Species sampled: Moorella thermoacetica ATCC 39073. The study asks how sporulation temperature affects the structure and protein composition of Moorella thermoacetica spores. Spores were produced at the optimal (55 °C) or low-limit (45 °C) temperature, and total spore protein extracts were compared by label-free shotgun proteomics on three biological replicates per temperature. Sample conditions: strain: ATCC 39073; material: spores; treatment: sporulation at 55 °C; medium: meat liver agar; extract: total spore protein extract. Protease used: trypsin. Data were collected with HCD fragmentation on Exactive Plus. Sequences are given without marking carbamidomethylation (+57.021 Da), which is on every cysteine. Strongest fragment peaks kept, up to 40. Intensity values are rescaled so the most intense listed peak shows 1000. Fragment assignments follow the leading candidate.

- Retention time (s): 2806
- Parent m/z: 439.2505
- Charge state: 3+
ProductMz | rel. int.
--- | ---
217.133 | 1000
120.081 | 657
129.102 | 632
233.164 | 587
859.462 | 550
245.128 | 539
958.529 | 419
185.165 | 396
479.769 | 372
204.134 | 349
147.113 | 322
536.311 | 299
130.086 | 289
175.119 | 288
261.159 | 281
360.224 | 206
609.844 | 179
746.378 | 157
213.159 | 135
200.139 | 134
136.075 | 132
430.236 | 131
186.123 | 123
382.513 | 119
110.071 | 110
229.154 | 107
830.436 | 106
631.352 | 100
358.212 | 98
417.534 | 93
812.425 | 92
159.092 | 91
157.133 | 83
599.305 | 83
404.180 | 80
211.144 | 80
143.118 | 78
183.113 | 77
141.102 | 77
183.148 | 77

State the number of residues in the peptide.
The peptide has 12 residues.

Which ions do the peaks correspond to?
ion	m/z
y1	147.113
y2	204.134
y4	360.224
y6	631.352
y7	746.378
y8	859.462
y8++	430.236
y9	958.529
y9++	479.769
y10++	536.311
y11++	609.844
b2	245.128
b3	358.212
y1-H2O	129.102
y1-NH3	130.086
y2-H2O	186.123
a2	217.133
internal IV-CO	185.165
internal IV	213.159
internal FI-CO	233.164
internal FI	261.159
imm(F)	120.081

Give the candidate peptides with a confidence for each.
PFIVLDRDGVGK
Confidence: almost certain, 99%
Other candidates: none in contention

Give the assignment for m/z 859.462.
For m/z 859.462, the assignment is y8: the last 8 residues (LDRDGVGK), charge 1+.